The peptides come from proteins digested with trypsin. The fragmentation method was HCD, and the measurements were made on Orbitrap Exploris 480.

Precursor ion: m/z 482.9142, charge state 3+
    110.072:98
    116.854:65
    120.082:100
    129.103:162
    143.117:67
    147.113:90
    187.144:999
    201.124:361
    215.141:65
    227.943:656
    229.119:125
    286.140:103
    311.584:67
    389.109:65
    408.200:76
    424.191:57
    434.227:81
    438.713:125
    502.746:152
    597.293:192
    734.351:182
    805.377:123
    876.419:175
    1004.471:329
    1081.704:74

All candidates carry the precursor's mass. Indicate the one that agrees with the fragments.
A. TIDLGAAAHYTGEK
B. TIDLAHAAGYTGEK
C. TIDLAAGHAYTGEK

TIDLGAAAHYTGEK, choice A. The number of matched b and y ions is 10 for A, 6 for B and 7 for C.

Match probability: 99%
Labelled peaks: 187.144 a2+, 201.124 int. ID-CO, 1004.471 y10+, 597.293 y5+, 734.351 y6+, 876.419 y8+, 129.103 y1-H2O+, 502.746 y10++, 229.119 int. ID, 438.713 y8++, 805.377 y7+, 286.140 int. DLG, 110.072 immonium H, 147.113 y1+, 434.227 y4+, 215.141 b2+